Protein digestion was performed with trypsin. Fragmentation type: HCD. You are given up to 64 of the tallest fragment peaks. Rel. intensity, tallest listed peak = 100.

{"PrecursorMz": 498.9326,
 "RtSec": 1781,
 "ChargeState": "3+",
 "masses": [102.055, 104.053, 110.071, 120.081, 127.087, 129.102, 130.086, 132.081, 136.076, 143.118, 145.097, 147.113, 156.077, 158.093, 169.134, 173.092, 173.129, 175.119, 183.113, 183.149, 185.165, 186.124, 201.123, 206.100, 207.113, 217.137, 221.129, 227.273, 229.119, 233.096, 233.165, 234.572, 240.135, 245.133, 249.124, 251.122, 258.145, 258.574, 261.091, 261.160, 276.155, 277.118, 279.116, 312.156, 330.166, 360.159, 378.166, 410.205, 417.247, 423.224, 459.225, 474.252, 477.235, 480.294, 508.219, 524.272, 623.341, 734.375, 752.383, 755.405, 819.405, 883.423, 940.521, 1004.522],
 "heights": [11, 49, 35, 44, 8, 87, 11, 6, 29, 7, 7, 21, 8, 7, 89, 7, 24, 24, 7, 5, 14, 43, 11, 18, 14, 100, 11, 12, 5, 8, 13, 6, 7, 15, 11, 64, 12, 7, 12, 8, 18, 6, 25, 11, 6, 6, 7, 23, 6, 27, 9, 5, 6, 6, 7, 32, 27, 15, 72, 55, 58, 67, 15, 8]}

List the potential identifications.
MFIVGKPTIM[Oxidation]GER (0.99)

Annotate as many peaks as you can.
y1 (175.119), y4 (508.219), y7 (819.405), y7²⁺ (410.205), y8²⁺ (474.252), y9 (1004.522), b2 (279.116), y1-NH3 (158.093), y7-CH4SO (755.405), y9-CH4SO (940.521), a2 (251.122), int. FIVG (417.247), int. PTIM[Oxidation] (459.225), imm. E (102.055), imm. M (104.053), imm. F (120.081)

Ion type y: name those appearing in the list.
y1, y4, y7, y8 and y9.

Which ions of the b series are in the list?
b2.

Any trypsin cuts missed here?
No, none.

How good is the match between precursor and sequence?
Expected m/z 498.9318; deviation +1.7 ppm.